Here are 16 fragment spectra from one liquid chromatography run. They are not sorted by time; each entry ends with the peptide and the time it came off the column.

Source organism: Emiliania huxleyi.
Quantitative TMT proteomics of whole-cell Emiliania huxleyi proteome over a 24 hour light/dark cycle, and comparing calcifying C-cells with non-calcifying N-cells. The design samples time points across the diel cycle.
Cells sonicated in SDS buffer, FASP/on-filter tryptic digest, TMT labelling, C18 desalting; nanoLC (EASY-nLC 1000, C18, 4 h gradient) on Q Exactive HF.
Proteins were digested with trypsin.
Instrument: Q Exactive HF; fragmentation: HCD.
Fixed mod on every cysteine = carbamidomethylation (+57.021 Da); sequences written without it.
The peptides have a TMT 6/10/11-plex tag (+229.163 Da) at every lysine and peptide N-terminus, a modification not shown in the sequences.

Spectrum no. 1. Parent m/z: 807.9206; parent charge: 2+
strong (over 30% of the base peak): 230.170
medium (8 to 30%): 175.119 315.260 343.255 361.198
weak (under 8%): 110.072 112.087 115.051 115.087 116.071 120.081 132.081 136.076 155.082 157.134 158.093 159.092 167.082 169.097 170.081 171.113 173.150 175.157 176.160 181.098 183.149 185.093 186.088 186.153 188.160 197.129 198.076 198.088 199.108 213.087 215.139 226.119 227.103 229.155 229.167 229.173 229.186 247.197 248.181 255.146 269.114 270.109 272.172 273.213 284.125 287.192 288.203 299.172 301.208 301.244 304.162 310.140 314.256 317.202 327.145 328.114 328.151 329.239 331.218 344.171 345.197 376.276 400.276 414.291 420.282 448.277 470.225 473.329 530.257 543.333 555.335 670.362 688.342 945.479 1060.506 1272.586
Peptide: IPDDGLSPTEWR
How sure: almost certain, 99%
Marked peaks:
immonium R-NH3 112.087
y1-NH3 158.093
immonium W 159.092
y1 175.119
whole tag 230.170
int. PTE-H2O 310.140
a1 315.260
int. PDD 328.114
int. PTE 328.151
b1 343.255
y2-NH3 344.171
y2 361.198
b3 555.335
b4 670.362
y5 688.342
y8 945.479
y9 1060.506
y11 1272.586
Retention time: 161.4 min

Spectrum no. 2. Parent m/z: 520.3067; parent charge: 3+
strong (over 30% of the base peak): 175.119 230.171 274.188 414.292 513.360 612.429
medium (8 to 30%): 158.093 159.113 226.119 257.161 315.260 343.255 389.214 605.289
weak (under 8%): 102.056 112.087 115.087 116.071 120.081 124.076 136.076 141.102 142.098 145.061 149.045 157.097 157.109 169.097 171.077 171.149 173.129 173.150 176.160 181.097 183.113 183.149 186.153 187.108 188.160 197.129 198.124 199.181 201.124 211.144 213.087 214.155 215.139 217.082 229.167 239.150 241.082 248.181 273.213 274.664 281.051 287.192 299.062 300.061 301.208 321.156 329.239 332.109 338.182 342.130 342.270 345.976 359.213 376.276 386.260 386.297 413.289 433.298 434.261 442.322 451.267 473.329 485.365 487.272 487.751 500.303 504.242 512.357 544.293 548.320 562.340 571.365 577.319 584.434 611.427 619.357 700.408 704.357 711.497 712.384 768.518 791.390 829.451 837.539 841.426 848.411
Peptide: IAVVVGSVTDDVR
How sure: almost certain, 99%
Marked peaks:
immonium R-NH3 112.087
int. GS 145.061
int. VG 157.097
y1-H2O 157.109
y1-NH3 158.093
int. SV-CO 159.113
int. SV-H2O 169.097
int. VT-CO 173.129
y1 175.119
int. VT-H2O 183.113
int. SV 187.108
int. VT 201.124
int. TD 217.082
whole tag 230.171
y2-NH3 257.161
y2 274.188
a1 315.260
int. TDD 332.109
b1 343.255
a2 386.297
y3 389.214
b2 414.292
a3 485.365
y4 504.242
b3 513.360
a4 584.434
y5 605.289
b4 612.429
y6 704.357
b5 711.497
b6 768.518
y7 791.390
b7-H2O 837.539
y8 848.411
Retention time: 172.7 min

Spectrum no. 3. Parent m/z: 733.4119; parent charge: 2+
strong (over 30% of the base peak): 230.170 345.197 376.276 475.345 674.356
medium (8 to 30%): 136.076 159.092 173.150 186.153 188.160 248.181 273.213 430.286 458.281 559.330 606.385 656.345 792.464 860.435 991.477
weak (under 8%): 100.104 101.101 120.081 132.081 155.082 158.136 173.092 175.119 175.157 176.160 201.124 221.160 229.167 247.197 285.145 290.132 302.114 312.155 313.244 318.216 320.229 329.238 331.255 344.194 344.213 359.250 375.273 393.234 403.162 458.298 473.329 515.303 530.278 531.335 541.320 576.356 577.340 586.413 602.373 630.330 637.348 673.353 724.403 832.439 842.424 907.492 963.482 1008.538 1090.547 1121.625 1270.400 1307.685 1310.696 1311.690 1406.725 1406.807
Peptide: DLTDWMVK
How sure: almost certain, 99%
Marked peaks:
immonium W 159.092
whole tag 230.170
int. DW 302.114
b1 345.197
y1-NH3 359.250
y1 376.276
int. TDW 403.162
a2 430.286
b2 458.281
y2 475.345
a3 531.335
b3-H2O 541.320
b3 559.330
y3 606.385
b4-H2O 656.345
b4 674.356
precursor-H2O^2+ 724.403
y4 792.464
a5 832.439
b5-H2O 842.424
b5 860.435
y5 907.492
a6 963.482
b6 991.477
y6 1008.538
b7 1090.547
y7 1121.625
Retention time: 183.3 min

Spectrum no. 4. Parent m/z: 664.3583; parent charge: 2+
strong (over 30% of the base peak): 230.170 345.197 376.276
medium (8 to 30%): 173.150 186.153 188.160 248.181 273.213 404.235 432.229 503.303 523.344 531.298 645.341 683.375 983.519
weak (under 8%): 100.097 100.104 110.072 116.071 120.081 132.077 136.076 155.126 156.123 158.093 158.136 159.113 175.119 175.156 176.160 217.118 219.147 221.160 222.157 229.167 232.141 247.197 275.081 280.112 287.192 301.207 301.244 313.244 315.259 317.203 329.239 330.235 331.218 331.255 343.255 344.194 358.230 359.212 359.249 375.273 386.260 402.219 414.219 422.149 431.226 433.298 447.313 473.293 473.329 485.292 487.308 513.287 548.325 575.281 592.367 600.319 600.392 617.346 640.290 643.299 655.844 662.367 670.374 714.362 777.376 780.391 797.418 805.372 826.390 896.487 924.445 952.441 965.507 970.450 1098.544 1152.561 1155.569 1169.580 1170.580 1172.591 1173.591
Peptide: DSVNCFK
How sure: almost certain, 99%
Marked peaks:
immonium F 120.081
whole tag 230.170
int. NC 275.081
a1 317.203
b1 345.197
y1-NH3 359.249
y1 376.276
a2 404.235
b2-H2O 414.219
int. NCF 422.149
b2 432.229
a3 503.303
b3-H2O 513.287
y2 523.344
b3 531.298
a4 617.346
b4 645.341
precursor-NH3^2+ 655.844
y3 683.375
a5 777.376
y4-NH3 780.391
y4 797.418
b5 805.372
y5 896.487
a6 924.445
b6 952.441
y6-H2O 965.507
y6 983.519
Retention time: 68.9 min

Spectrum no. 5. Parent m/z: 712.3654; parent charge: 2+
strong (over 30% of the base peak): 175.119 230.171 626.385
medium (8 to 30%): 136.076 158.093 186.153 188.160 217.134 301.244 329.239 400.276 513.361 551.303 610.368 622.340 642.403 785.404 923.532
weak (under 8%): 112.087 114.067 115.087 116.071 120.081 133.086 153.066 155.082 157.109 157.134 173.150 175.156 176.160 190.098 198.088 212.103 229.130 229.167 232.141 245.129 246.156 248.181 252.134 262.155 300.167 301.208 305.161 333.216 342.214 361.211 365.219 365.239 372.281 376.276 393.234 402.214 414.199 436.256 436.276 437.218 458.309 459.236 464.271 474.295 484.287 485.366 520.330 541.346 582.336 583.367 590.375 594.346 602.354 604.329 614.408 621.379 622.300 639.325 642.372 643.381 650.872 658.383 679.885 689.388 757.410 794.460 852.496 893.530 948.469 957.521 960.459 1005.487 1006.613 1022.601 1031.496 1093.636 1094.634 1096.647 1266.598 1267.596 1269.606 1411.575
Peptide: YASAYYGPFR
How sure: almost certain, 99%
Marked peaks:
immonium R-NH3 112.087
immonium F 120.081
immonium Y 136.076
y1-H2O 157.109
y1-NH3 158.093
y1 175.119
whole tag 230.171
y2-NH3 305.161
a1 365.239
b1 393.234
y3-NH3 402.214
a2 436.276
y7^2+ 437.218
y4-NH3 459.236
b2 464.271
b3 551.303
a4 594.346
b4-H2O 604.329
y5-NH3 622.300
b4 622.340
y5 639.325
a5 757.410
b5 785.404
b6 948.469
y8 960.459
b7 1005.487
y9 1031.496
Retention time: 121.0 min

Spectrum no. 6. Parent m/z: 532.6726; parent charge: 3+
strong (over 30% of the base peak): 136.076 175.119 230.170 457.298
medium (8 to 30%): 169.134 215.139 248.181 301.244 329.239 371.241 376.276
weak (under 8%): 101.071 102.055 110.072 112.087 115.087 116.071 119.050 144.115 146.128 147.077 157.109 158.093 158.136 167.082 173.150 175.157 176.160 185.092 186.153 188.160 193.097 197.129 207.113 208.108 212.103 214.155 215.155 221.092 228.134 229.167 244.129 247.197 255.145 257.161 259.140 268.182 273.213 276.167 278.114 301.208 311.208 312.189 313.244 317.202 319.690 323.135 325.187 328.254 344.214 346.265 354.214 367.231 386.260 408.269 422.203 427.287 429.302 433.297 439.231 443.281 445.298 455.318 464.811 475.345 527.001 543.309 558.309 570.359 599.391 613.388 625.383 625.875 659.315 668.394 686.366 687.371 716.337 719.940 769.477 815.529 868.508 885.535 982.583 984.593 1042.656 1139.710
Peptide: VQPNLSKPVR
How sure: almost certain, 99%
Marked peaks:
immonium Q 101.071
immonium R-NH3 112.087
y1-H2O 157.109
y1-NH3 158.093
y1 175.119
whole tag 230.170
y2-NH3 257.161
a1 301.244
int. PNL 325.187
b1 329.239
y3-NH3 354.214
y3 371.241
y5^2+ 408.269
a2 429.302
b2 457.298
y6^2+ 464.811
precursor-NH3^3+ 527.001
y8^2+ 570.359
b7^2+ 613.388
y9-H2O^2+ 625.383
y9-NH3^2+ 625.875
b4 668.394
int. PNLSK 769.477
y5 815.529
b6 868.508
y7 1042.656
y8 1139.710
Retention time: 65.8 min

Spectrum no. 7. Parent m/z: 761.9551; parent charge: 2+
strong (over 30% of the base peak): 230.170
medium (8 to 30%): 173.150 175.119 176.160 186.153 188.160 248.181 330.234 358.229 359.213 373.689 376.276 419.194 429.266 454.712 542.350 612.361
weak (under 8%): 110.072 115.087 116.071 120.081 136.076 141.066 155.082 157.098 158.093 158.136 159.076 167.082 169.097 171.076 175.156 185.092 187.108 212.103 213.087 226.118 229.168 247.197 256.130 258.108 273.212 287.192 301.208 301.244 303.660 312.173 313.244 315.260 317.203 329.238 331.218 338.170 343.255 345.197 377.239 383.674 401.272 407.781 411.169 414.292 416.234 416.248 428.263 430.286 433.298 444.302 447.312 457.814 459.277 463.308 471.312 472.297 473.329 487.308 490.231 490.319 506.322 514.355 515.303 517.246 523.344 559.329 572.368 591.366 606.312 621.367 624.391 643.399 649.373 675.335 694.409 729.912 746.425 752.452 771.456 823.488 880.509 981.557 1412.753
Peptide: QALTGAGATFK
How sure: almost certain, 99%
Marked peaks:
immonium F 120.081
whole tag 230.170
a1 330.234
b1 358.229
y1 376.276
a2 401.272
b2 429.266
y2-NH3 506.322
a3 514.355
y2 523.344
b3 542.350
y3 624.391
b4 643.399
y5 752.452
b6 771.456
y6 823.488
y7 880.509
y8 981.557
Retention time: 102.3 min

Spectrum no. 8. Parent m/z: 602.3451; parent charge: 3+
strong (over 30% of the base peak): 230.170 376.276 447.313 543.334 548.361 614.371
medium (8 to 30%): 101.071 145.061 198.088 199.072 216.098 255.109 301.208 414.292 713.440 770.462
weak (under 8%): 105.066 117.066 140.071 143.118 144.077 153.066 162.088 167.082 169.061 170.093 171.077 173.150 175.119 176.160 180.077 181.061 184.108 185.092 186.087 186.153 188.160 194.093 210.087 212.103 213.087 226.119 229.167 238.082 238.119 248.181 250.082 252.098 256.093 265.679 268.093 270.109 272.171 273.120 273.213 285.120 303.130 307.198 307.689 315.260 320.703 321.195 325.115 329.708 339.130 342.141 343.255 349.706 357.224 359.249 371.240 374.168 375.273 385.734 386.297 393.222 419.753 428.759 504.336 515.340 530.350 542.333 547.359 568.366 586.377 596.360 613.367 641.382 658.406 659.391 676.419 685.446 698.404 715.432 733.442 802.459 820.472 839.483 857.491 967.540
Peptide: AIEAVGSQSGQTAK
How sure: almost certain, 99%
Marked peaks:
immonium Q 101.071
int. GS-CO 117.066
int. GS 145.061
int. GQ 186.087
int. SQ-H2O 198.088
int. SQ 216.098
whole tag 230.170
int. GSQ-H2O 255.109
y3-H2O^2+ 265.679
int. GSQ 273.120
a1 273.213
int. SQS-H2O 285.120
b1 301.208
int. SQS 303.130
y4-H2O^2+ 329.708
y1-NH3 359.249
int. SGQT 374.168
y1 376.276
a2 386.297
b2 414.292
y2 447.313
a3 515.340
y3-H2O 530.350
b3 543.334
y3 548.361
a4 586.377
b4-H2O 596.360
b4 614.371
y4-H2O 658.406
y4-NH3 659.391
y4 676.419
a5 685.446
b5 713.440
y5-H2O 715.432
y5 733.442
b6 770.462
y6-H2O 802.459
y6 820.472
b7-H2O 839.483
b7 857.491
b8-H2O 967.540
Retention time: 64.4 min

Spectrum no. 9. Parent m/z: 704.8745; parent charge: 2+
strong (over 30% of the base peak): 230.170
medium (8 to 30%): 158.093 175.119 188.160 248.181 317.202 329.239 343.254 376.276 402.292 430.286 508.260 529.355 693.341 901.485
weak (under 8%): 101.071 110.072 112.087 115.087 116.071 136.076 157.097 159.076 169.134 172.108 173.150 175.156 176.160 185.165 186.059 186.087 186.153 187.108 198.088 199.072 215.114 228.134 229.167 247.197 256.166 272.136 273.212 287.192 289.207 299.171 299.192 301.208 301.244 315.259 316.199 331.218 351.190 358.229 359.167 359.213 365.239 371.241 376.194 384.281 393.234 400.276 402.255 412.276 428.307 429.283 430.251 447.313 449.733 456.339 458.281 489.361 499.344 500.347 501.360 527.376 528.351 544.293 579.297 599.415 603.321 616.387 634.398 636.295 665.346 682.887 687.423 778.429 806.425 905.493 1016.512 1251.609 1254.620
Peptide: YDANIVQSGGR
How sure: almost certain, 99%
Marked peaks:
immonium Q 101.071
immonium R-NH3 112.087
immonium Y 136.076
y1-NH3 158.093
y1 175.119
y2-NH3 215.114
whole tag 230.170
y3-NH3 272.136
y4-NH3 359.167
a1 365.239
y4 376.194
b1 393.234
b2 508.260
b3 579.297
y6 603.321
a4 665.346
b4 693.341
a5 778.429
b5 806.425
y9 901.485
b6 905.493
y10 1016.512
Retention time: 58.9 min

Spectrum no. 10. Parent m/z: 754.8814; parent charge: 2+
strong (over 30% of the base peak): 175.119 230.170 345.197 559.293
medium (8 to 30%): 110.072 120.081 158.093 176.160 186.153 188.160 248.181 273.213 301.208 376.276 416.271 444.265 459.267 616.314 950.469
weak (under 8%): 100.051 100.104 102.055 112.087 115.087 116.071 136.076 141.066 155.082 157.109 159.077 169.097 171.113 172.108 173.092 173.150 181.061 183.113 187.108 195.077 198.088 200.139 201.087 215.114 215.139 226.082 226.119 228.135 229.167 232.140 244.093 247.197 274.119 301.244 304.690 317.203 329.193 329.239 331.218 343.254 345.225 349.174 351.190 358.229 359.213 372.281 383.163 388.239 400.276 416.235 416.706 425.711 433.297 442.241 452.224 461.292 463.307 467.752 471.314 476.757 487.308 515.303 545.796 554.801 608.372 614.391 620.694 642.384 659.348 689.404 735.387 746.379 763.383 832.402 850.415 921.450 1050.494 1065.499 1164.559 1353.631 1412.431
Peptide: DVDGFSAENIGR
How sure: almost certain, 99%
Marked peaks:
immonium E 102.055
immonium R-NH3 112.087
immonium F 120.081
y1-H2O 157.109
y1-NH3 158.093
y1 175.119
y2-NH3 215.114
whole tag 230.170
y2 232.140
a1 317.203
b1 345.197
y3 345.225
a2 416.271
y4-NH3 442.241
b2 444.265
y4 459.267
b3 559.293
b4 616.314
y6 659.348
a5 735.387
y7 746.379
b5 763.383
b6-H2O 832.402
b6 850.415
b7 921.450
y9 950.469
b8 1050.494
y10 1065.499
Retention time: 109.3 min

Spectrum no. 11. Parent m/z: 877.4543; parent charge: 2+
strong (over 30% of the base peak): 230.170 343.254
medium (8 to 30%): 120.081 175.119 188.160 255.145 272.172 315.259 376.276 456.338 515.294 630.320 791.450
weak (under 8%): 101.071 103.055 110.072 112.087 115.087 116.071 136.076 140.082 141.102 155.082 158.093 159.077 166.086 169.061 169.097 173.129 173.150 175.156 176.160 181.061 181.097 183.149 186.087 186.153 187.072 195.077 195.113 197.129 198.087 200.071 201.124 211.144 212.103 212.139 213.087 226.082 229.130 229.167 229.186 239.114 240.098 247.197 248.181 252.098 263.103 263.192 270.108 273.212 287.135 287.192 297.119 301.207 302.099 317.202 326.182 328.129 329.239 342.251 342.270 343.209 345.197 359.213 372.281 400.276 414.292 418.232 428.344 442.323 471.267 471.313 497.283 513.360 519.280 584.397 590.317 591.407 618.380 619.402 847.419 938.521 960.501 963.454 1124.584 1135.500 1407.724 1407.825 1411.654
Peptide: LLYGDFADDATAPR
How sure: almost certain, 99%
Marked peaks:
immonium R-NH3 112.087
immonium F 120.081
immonium Y 136.076
int. AP-CO 141.102
y1-NH3 158.093
int. AD-CO 159.077
int. AP 169.097
y1 175.119
int. AD 187.072
whole tag 230.170
y2-NH3 255.145
int. DF 263.103
y2 272.172
int. ADD 302.099
a1 315.259
y3-NH3 326.182
y3 343.209
b1 343.254
a2 428.344
b2 456.338
y5-H2O 497.283
y5 515.294
a3 591.407
b3 619.402
y6 630.320
b5 791.450
b6 938.521
y9 963.454
b8 1124.584
y11 1135.500
y13 1411.654
Retention time: 167.9 min

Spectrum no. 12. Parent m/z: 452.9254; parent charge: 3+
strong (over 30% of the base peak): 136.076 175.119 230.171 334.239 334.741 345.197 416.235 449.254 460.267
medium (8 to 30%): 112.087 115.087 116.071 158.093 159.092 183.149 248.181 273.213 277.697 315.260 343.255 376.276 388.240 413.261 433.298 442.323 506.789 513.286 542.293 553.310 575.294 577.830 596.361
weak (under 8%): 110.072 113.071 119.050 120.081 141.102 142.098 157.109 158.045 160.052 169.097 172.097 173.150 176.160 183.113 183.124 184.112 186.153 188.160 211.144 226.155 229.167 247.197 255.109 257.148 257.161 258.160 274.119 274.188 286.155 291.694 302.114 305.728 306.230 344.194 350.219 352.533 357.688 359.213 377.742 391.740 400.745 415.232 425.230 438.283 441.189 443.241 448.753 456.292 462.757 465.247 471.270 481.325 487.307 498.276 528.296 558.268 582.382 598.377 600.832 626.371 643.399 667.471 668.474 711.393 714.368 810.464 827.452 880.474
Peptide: DAPIRDWVR
How sure: almost certain, 99%
Marked peaks:
immonium R-NH3 112.087
int. AP-CO 141.102
y1-H2O 157.109
y1-NH3 158.093
immonium W 159.092
int. AP 169.097
y1 175.119
int. PI-CO 183.149
int. PI 211.144
whole tag 230.171
y2-NH3 257.161
int. WV-CO 258.160
int. DW-CO 274.119
y2 274.188
int. WV 286.155
int. DW 302.114
b1 345.197
y5-NH3^2+ 357.688
a2 388.240
b5^2+ 391.740
b2 416.235
int. APIR 438.283
y3-NH3 443.241
b6^2+ 449.254
y3 460.267
y7-NH3^2+ 462.757
y7^2+ 471.270
y8-NH3^2+ 498.276
y8^2+ 506.789
b3 513.286
b7^2+ 542.293
y4-NH3 558.268
y4 575.294
a4 598.377
b4 626.371
y5-NH3 714.368
y6-NH3 827.452
b6-NH3 880.474
Retention time: 85.0 min

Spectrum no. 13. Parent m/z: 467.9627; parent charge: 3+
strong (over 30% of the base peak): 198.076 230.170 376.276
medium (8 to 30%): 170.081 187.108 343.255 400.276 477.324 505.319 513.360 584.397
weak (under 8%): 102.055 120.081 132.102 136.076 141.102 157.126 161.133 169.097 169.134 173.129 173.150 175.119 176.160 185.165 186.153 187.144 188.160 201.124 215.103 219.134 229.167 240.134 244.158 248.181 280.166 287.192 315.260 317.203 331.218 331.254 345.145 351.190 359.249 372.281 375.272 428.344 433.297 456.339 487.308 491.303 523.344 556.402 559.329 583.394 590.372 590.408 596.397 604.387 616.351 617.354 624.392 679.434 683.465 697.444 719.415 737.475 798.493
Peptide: LLGAVDVEK
How sure: almost certain, 99%
Marked peaks:
immonium E 102.055
whole tag 230.170
y2-H2O^2+ 244.158
a1 315.260
b1 343.255
y1-NH3 359.249
y1 376.276
a2 428.344
b2 456.339
y2-H2O 487.308
y2 505.319
b3 513.360
a4 556.402
b4 584.397
y3 604.387
b5 683.465
y4 719.415
b6 798.493
Retention time: 156.8 min

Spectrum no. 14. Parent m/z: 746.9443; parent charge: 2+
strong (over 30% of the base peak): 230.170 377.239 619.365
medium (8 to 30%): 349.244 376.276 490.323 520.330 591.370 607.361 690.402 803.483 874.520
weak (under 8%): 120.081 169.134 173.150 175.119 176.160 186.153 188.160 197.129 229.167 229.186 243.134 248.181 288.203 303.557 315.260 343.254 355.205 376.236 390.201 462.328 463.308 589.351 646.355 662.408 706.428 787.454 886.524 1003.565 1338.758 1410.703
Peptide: FLEAPVSGSK
How sure: almost certain, 99%
Marked peaks:
immonium F 120.081
int. PV-CO 169.134
int. PV 197.129
whole tag 230.170
int. LE 243.134
a1 349.244
y1 376.276
b1 377.239
a2 462.328
y2 463.308
b2 490.323
y3 520.330
y4-H2O 589.351
a3 591.370
y4 607.361
b3 619.365
a4 662.408
b4 690.402
y5 706.428
b5 787.454
y6 803.483
y7 874.520
b6 886.524
y8 1003.565
Retention time: 131.6 min

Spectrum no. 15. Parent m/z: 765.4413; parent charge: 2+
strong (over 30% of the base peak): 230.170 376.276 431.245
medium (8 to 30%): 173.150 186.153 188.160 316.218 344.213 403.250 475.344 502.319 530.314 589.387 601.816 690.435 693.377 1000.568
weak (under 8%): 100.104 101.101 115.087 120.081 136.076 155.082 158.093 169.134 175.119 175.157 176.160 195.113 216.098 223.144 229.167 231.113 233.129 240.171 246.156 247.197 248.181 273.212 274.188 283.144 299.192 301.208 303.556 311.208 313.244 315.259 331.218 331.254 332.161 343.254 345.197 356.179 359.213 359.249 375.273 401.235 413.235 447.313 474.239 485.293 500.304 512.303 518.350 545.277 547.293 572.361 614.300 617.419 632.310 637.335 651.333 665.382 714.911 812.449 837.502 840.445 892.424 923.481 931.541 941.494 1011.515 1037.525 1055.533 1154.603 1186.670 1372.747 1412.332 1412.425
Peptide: NSVYFTNVK
How sure: almost certain, 99%
Marked peaks:
immonium F 120.081
immonium Y 136.076
int. TN 216.098
whole tag 230.170
a1 316.218
b1 344.213
y1-NH3 359.249
y1 376.276
a2 403.250
b2-H2O 413.235
b2 431.245
y2 475.344
a3 502.319
b3-H2O 512.303
b3 530.314
y3-NH3 572.361
y3 589.387
a4 665.382
y4 690.435
b4 693.377
a5 812.449
y5 837.502
b5 840.445
b6-H2O 923.481
b6 941.494
y6 1000.568
b7-H2O 1037.525
b7 1055.533
b8 1154.603
y8 1186.670
Retention time: 111.2 min

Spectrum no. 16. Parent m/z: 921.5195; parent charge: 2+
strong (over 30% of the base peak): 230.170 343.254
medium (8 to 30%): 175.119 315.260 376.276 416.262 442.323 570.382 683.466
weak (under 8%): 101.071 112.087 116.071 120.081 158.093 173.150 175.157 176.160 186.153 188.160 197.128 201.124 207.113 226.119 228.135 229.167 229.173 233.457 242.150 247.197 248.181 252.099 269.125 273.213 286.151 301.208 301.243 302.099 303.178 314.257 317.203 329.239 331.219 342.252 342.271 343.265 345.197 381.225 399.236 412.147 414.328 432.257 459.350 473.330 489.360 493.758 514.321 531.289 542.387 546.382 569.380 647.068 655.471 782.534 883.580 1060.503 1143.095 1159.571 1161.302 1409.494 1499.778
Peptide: IVQIVTNQGEDLQR
How sure: almost certain, 99%
Marked peaks:
immonium Q 101.071
immonium R-NH3 112.087
y1-NH3 158.093
y1 175.119
int. VT 201.124
int. VQ 228.135
whole tag 230.170
int. QI 242.150
y2-NH3 286.151
int. GED 302.099
y2 303.178
a1 315.260
b1 343.254
y3-NH3 399.236
a2 414.328
y3 416.262
b2 442.323
y4 531.289
a3 542.387
b3 570.382
a4 655.471
b4 683.466
b5 782.534
b6 883.580
y9 1060.503
y10 1159.571
y13 1499.778
Retention time: 152.0 min